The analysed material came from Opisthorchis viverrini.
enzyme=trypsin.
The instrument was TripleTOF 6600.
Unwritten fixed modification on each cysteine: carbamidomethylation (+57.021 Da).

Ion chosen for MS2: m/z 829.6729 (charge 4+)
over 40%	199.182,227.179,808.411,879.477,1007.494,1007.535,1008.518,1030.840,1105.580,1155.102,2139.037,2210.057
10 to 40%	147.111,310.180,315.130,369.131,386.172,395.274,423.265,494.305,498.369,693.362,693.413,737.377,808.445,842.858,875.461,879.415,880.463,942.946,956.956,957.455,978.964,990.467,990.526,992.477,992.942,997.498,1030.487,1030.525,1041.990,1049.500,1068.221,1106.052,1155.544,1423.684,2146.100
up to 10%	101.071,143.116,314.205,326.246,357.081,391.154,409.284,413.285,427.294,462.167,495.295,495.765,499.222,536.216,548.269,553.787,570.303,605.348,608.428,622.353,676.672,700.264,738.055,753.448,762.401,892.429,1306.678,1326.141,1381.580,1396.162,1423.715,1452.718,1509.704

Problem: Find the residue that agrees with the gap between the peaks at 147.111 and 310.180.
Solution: The spacing of 163.069 matches tyrosine (Y), whose residue mass is 163.063.

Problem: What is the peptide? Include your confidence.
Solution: ILVSLVQGNRDESTHVDM(ox)QAVQADAQALYK
Estimated confidence: firm

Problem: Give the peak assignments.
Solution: 147.111 [y1]; 310.180 [y2]; 423.265 [y3]; 494.305 [y4]; 622.353 [y5]; 693.413 [y6]; 808.411 [y7]; 879.477 [y8]; 1007.535 [y9]; 553.787 [y10^2]; 1452.718 [y13]; 997.498 [y27^3]; 1030.487 [y28^3]; 1068.221 [y29^3]; 227.179 [b2]; 326.246 [b3]; 413.285 [b4]; 2139.037 [b19]; 2210.057 [b20]; 1105.580 [b20^2]; 737.377 [b20^3]; 1155.102 [b21^2]; 605.348 [y5-17]; 990.467 [y9-17]; 495.765 [y9-17^2]; 395.274 [b4-18]; 1306.678 [b12-18]; 2146.100 [b20-64]; 199.182 [a2]; 315.130 [internal QAD]; 386.172 [internal QADA]; 462.167 [internal DM(ox)QA]; 101.071 [immonium Q]

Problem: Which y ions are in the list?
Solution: y1, y2, y3, y4, y5, y6, y7, y8, y9, y10, y13, y27, y28 and y29.

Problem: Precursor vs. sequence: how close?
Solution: Error in ppm: +1.8 (calculated m/z 829.6714).

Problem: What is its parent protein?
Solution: Annexin (X801_05469, A0A1S8WWA5), residues 292 to 321; number of other genes with the same peptide: 1.